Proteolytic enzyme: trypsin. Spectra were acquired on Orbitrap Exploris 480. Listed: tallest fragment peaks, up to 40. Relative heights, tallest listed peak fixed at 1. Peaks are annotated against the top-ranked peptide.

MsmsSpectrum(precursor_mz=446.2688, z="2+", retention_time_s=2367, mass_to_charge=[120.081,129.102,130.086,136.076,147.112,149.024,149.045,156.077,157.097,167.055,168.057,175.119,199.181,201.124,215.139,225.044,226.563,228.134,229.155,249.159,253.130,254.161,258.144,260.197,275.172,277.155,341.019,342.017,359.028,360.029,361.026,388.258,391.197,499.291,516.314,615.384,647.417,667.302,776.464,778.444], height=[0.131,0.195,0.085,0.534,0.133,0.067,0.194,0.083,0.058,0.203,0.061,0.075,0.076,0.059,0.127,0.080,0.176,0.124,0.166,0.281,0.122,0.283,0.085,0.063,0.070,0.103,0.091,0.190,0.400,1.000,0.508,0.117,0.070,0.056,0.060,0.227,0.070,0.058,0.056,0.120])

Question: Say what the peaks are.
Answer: y1 147.112 | y2 275.172 | y3 388.258 | y4 516.314 | y5 615.384 | y6 778.444 | b2 277.155 | y1-H2O 129.102 | y1-NH3 130.086 | y2-NH3 258.144 | y4-NH3 499.291 | a2 249.159 | internal YVQ 391.197 | imm(Y) 136.076

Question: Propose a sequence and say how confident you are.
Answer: LYVQIQK 0.99

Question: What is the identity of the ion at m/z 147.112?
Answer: Ion y1 is the peak at m/z 147.112: the last residue (K), charge 1+.